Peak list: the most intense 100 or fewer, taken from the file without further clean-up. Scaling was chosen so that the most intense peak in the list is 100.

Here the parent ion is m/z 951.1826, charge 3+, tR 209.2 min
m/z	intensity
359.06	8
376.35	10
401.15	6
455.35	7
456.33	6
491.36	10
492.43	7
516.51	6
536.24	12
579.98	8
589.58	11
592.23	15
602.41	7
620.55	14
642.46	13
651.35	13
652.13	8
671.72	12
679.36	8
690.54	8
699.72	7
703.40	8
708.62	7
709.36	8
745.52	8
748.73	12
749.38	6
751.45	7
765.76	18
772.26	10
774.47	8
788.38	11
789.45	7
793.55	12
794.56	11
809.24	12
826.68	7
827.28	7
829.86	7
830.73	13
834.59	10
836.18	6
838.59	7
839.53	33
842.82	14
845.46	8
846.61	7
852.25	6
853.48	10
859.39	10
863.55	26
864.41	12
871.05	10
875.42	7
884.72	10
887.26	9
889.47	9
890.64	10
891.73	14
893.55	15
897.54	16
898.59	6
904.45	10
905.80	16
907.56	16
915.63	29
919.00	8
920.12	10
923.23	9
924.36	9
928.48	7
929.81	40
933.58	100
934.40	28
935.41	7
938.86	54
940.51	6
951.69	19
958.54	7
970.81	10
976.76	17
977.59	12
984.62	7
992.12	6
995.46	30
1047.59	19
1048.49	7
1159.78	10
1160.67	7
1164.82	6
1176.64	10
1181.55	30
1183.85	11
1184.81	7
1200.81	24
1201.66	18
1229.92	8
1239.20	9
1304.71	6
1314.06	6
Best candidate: [TMT6plex]-TALGVSELTVTDLFQAIDQEDK[TMT6plex]
Estimated confidence: very likely
Not ruled out: none
Mods: a TMT 6/10/11-plex tag on the N-terminus and a TMT 6/10/11-plex tag on K22; Formula: C120[13C]8H209N27[15N]2O43; Monoisotopic mass: 2850.5268 Da; Explained intensity: 30%; Bond coverage: 8 of 21; From protein: Lysophosphatidylcholine acyltransferase 1 (Lpcat1, Q3TFD2); Protein's organism: Mus musculus
Labelled peaks: 376.35 = y1 +K[TMT6plex], 491.36 = y2 +D, 620.55 = y3 +E, 863.55 = y5 +DQ, 976.76 = y6 +I, 826.68 = y12++, 671.72 = b5, 1200.81 = b10, 765.76 = b13++ +TDL, 938.86 = b16++ +FQA, 995.46 = b17++ +I, 1181.55 = b20++ +DQE, 602.41 = y3-H2O, 845.46 = y5-H2O, 958.54 = y6-H2O, 1304.71 = y9-H2O, 929.81 = b16-H2O++, 1047.59 = y7 or y16++, 864.41 = y5 isotope, 977.59 = y6 isotope, 1201.66 = b10 isotope

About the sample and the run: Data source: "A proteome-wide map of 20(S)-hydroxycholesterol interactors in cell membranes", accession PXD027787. Taxonomy: Mus musculus. Sample conditions: strain: NIH3T3; material: cell lysate; extract: biotinylated 20(S)-hydroxycholesterol probe pulldown; method: TMT10plex labelling, real-time search. The digest was prepared with trypsin. Spectra were acquired by CID fragmentation. The fragment scans are low resolution (about ±0.5 m/z).